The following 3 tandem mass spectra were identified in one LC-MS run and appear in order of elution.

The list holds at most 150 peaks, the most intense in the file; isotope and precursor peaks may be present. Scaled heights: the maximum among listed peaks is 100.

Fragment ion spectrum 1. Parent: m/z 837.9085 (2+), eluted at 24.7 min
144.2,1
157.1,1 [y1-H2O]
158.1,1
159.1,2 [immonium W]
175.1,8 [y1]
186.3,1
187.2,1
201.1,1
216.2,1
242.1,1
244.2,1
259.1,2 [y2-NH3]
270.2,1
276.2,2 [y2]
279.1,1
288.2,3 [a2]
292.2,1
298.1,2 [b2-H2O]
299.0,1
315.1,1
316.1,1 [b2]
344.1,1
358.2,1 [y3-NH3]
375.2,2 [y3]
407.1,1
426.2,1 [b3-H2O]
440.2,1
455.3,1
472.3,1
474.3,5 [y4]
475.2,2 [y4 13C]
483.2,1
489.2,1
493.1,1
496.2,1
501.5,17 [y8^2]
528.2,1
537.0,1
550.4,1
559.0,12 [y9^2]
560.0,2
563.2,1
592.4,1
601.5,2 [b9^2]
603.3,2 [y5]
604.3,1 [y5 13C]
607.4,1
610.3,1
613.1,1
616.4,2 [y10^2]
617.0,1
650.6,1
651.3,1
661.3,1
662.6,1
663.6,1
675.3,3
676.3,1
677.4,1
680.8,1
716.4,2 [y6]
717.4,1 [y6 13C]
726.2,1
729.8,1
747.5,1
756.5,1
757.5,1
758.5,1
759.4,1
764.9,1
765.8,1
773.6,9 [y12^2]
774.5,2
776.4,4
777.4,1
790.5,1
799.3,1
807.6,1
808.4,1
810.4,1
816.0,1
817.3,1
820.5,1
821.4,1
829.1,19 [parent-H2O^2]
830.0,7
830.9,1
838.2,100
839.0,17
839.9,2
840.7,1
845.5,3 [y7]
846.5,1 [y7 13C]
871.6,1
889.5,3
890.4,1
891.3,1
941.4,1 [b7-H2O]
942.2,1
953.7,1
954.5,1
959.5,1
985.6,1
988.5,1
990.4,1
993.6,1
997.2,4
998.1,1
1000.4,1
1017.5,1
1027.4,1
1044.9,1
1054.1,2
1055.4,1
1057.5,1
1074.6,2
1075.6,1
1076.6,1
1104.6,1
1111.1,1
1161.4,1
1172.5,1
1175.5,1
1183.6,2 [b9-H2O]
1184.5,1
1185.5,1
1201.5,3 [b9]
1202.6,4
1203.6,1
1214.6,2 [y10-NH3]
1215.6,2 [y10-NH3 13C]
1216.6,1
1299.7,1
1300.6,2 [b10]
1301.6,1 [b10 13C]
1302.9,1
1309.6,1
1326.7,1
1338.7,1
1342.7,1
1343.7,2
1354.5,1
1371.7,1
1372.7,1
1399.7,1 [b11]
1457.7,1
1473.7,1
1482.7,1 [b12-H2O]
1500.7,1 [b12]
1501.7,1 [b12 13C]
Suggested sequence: EWQDDRELEVVTR 99%
Precursor error: +0.9 ppm
Bonds covered: 12 of 12
Protein: Urokinase plasminogen activator surface receptor (Plaur, P35456)
Position in protein: 54-66
Taxon: Mus musculus
Neutral mass: 1673.802 Da
Residues whose order the peaks leave open: none

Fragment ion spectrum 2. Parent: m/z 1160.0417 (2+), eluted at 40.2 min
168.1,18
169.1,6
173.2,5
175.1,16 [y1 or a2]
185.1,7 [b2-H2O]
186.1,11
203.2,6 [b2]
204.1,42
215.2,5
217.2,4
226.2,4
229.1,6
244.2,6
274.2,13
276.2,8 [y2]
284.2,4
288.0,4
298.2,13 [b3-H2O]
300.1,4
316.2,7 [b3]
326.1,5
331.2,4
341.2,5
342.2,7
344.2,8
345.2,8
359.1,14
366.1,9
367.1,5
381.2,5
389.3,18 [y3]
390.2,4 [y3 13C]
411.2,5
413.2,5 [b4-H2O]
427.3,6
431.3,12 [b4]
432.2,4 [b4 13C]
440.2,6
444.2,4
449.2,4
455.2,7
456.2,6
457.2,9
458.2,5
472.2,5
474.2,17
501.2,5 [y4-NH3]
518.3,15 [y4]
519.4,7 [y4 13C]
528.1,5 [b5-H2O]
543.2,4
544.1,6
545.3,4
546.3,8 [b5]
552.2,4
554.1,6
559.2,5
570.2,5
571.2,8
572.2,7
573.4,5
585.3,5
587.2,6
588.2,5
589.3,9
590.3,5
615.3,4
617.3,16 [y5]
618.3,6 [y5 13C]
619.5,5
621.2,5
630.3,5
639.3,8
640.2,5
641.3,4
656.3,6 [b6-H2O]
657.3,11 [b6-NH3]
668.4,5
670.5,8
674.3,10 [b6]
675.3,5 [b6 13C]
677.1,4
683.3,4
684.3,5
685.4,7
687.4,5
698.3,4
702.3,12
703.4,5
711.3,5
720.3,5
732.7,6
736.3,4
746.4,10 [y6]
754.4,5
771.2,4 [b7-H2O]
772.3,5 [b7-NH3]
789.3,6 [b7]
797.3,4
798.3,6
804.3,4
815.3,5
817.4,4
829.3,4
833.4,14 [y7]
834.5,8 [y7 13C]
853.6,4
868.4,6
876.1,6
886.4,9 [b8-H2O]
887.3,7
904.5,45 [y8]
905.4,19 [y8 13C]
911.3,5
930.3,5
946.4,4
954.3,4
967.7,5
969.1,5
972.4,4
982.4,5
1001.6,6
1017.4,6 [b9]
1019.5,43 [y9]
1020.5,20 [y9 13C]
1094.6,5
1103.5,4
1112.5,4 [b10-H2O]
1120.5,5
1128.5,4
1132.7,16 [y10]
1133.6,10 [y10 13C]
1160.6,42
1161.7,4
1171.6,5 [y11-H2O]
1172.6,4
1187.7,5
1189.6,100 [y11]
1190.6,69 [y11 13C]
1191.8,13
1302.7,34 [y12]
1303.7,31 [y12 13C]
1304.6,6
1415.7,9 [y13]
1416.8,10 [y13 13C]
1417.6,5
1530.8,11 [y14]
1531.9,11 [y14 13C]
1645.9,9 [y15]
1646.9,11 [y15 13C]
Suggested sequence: DSLDDQDDLLGLDASEVELTR 99%
Precursor error: -3.1 ppm
Bonds covered: 18 of 20
Protein: CCN family member 1 (Ccn1, P18406)
Position in protein: 170-190
Taxon: Mus musculus
Neutral mass: 2318.069 Da
Residues whose order the peaks leave open: D1-S2, T20-R21

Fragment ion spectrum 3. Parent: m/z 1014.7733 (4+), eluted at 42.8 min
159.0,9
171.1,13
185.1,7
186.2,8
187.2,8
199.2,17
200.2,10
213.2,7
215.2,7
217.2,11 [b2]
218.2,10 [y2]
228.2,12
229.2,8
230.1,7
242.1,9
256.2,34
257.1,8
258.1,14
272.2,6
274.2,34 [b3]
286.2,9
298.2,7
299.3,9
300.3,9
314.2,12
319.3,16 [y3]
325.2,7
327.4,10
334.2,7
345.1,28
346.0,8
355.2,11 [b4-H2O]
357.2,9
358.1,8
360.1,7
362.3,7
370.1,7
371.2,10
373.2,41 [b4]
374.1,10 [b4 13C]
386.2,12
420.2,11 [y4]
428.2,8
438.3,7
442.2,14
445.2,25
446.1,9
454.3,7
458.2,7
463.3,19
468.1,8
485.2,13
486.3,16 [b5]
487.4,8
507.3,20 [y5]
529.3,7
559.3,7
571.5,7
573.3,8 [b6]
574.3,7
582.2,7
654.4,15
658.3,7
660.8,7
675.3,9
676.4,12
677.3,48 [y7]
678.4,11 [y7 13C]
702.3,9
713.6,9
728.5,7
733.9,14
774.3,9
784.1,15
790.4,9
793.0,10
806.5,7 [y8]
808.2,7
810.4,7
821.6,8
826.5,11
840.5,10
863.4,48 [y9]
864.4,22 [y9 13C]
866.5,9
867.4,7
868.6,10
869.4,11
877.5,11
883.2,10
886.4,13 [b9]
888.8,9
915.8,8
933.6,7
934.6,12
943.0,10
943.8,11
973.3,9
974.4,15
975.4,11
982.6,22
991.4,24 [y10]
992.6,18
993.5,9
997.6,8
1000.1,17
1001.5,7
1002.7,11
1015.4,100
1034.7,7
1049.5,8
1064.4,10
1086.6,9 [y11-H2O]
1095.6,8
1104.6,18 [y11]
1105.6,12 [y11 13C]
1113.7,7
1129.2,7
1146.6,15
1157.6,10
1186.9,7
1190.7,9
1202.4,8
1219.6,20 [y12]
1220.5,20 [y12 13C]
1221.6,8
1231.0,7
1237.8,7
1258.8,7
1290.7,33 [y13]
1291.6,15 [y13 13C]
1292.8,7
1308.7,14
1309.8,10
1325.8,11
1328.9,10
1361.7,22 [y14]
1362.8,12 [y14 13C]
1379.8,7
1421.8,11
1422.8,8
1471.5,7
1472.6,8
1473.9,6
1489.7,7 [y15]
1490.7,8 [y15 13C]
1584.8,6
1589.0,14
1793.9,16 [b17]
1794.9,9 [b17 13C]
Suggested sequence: DTGVISVLTSGLDRESYPTYTLVVQAADLQGEGLSTTAK 99%
Precursor error: +1.3 ppm
Bonds covered: 20 of 38
Protein: Cadherin-1 (Cdh1, P09803)
Position in protein: 324-362
Taxon: Mus musculus
Neutral mass: 4055.064 Da
Residues whose order the peaks leave open: D1-T2, V7-T9, S10-Y17, P18-V24, G33-L34, A38-K39

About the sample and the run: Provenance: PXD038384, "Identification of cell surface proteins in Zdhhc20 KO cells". The sample comes from Mus musculus. ZDHHC20, a palmitoyl transferase found in an shRNA screen to promote the metastatic outgrowth of pancreatic cancer cells, was knocked out by CRISPR/Cas9 in mouse pancreatic cancer cells. The cell surface proteome of the knockout cells was compared with that of the parental cells. Sample conditions: material: pancreatic cancer cells; genotype: wild type (parental); extract: cell surface biotinylation enrichment. Digestion was done with trypsin. MS2 spectra: HCD, acquired on Orbitrap Fusion Lumos. Fragment tolerance: 0.5 m/z.